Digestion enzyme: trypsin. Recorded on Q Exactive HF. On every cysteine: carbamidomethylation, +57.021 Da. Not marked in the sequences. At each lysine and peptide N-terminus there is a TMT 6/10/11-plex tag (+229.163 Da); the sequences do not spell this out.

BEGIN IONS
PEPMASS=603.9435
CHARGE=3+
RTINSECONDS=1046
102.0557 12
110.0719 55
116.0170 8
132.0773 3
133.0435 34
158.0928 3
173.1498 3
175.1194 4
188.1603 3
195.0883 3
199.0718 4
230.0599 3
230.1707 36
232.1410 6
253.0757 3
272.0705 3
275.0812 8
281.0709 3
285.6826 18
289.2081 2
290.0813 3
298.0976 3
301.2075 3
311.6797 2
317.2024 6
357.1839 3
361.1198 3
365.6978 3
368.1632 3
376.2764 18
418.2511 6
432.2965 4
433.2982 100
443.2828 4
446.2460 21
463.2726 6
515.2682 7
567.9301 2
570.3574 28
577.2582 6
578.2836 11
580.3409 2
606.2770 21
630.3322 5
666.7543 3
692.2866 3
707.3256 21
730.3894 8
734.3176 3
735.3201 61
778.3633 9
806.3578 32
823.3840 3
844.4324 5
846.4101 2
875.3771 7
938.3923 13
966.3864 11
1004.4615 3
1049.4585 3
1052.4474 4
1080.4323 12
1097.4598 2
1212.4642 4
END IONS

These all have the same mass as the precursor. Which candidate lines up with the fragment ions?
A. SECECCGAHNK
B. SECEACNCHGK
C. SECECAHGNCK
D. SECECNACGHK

Choose B, SECEACNCHGK. Matched b and y ions stand at 5 for A, 15 for B, 7 for C and 10 for D.

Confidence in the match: almost certain, 99%
Assignments: 102.0557 is Imm-E; 110.0719 is Imm-H; 133.0435 is Imm-C(cam); 195.0883 is internal HG; 230.1707 is tag ion; 272.0705 is internal EC-H2O; 275.0812 is internal CN; 285.6826 is y3(2+); 289.2081 is a1; 290.0813 is internal EC; 298.0976 is internal CH; 317.2024 is b1; 357.1839 is y4-NH3(2+); 361.1198 is internal CEA; 365.6978 is y4(2+); 376.2764 is y1; 418.2511 is a2; 433.2982 is y2; 446.2460 is b2; 570.3574 is y3; 578.2836 is a3; 606.2770 is b3; 707.3256 is a4; 730.3894 is y4; 735.3201 is b4; 778.3633 is a5; 806.3578 is b5; 844.4324 is y5; 938.3923 is a6; 966.3864 is b6; 1004.4615 is y6; 1080.4323 is b7
Probable second peptide in the scan: AVDDSEEGR/2 at m/z 603.79, with 175.1194 is y1; 232.1410 is y2; 577.2582 is y5; 630.3322 is b4; 692.2866 is y6; 846.4101 is b6